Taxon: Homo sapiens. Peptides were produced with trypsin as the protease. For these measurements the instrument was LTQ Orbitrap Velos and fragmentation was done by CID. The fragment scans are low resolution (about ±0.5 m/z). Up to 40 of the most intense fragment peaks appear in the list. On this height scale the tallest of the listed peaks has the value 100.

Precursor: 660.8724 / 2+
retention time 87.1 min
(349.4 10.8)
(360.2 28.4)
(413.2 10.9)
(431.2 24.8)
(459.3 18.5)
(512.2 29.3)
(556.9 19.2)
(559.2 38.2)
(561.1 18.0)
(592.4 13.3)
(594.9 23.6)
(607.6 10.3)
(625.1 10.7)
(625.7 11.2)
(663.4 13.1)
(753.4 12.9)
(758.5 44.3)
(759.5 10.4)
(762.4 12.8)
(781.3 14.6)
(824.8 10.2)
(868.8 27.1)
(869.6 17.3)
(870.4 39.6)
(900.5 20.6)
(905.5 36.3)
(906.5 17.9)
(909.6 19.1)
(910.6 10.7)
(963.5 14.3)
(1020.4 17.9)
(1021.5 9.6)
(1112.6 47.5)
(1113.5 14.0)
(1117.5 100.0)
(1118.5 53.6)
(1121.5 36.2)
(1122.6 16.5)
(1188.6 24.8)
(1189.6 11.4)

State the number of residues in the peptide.
11 amino acid residues.

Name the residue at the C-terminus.
R, that is, arginine.

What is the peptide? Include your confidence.
* K(+4.03)APDFVFYAPR(+6.02) (99%)

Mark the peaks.
y4 at 512.2, y9(2+) at 559.2, y10(2+) at 594.9, y6 at 758.5, y6 M+1 at 759.5, y7 at 905.5, y7 M+1 at 906.5, y8 at 1020.4, y8 M+1 at 1021.5, y9 at 1117.5, y9 M+1 at 1118.5, y10 at 1188.6, y10 M+1 at 1189.6

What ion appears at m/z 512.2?
m/z 512.2 = y4; the last 4 residues (YAPR), charge 1+.

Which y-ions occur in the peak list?
y4, y6, y7, y8, y9 and y10.